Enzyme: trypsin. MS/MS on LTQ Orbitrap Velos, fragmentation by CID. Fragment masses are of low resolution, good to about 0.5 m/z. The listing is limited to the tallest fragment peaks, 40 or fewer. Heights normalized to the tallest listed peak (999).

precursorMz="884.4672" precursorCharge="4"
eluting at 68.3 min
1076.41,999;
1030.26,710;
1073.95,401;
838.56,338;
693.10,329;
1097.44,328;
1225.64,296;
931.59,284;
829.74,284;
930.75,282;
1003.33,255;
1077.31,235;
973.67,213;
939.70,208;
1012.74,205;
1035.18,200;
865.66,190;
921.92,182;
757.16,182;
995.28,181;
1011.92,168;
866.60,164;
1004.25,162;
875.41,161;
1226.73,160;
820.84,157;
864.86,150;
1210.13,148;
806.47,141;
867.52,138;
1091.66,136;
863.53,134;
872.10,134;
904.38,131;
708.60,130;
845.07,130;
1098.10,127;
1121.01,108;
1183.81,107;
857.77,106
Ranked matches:
1. RIVATGSGSPVAYGVLEAMYKPGISVEDGTVLAAR (90%)
Modified residues: none | Formula: C156H256N42O49S | Monoisotopic mass: 3533.8552 Da | Matched intensity: 40% | Measured neutral mass: 3533.840 Da
Marked peaks: 931.59 [y9] | 693.10 [y14^2] | 757.16 [y15^2] | 838.56 [y16^2] | 904.38 [y17^2] | 939.70 [y18^2] | 708.60 [b15^2] | 1076.41 [b21^2] | 1073.95 [b32^3] | 1097.44 [b33^3] | 930.75 [b19^2 or y18-H2O^2]